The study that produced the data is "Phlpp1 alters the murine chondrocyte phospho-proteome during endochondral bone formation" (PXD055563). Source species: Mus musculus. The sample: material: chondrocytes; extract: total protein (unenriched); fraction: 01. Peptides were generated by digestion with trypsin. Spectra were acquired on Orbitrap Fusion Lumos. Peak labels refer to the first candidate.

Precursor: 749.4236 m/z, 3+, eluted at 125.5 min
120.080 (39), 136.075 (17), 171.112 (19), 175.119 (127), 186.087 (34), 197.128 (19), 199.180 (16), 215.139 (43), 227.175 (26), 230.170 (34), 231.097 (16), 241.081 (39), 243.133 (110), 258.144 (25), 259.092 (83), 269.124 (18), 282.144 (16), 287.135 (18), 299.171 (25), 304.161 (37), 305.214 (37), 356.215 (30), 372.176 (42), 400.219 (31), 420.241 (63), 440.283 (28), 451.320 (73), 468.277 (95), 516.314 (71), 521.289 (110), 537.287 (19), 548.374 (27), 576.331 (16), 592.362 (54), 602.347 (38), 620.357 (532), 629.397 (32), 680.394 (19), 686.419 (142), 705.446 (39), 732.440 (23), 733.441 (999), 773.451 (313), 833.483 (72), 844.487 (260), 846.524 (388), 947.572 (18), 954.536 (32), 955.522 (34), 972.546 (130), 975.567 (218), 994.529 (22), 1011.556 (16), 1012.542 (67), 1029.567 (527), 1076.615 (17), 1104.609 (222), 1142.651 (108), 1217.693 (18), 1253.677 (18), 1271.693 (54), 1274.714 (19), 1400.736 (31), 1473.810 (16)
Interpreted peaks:
y1 +R 175.119
y2 +E 304.161
y4 +VL 516.314
y5 +L 629.397
y6 +G 686.419
y7 +S 773.451
y8 +A 844.487
y9 +Q 972.546
y10 +G 1029.567
y11 +L 1142.651
y12 +E 1271.693
y13 +E 1400.736
b1 +[+304.2071]-D 420.241
b2 +T 521.289
b3 +V 620.357
b4 +L 733.441
b5 +L 846.524
b6 +E 975.567
b7 +E 1104.609
b8 +L 1217.693
b9 +G 1274.714
b11 +QA 1473.810
y2-NH3 287.135
y3-NH3 400.219
y9-H2O 954.536
y9-NH3 955.522
y10-H2O 1011.556
y10-NH3 1012.542
y12-H2O 1253.677
b3-H2O 602.347
a3 592.362
a4 705.446
a6 947.572
a7 1076.615
internal LG 171.112
internal GQ 186.087
internal LL-CO 199.180
internal LE-CO 215.139
internal LL 227.175
internal EE-CO 231.097
internal EE-H2O 241.081
internal LE 243.133
internal SGL 258.144
internal EE 259.092
internal LGQ 299.171
internal LLE 356.215
internal LEE 372.176
intact tag 305.214
Ranked matches:
- [+304.2071]-DTVLLEELGQASGLVLER	very strong
Modifications: a TMTpro tag on the N-terminus
Formula: C92[13C]7H169N23[15N]2O33
Theoretical neutral mass: 2245.2490 Da
Bond coverage: 16 of 17
Protein: Methyltransferase-like 26 (Mettl26, Q9DCS2)
Residues: 171-188
Taxon: Mus musculus
Neutral mass: 2245.249 Da
Residues the ladder does not order: V15-L16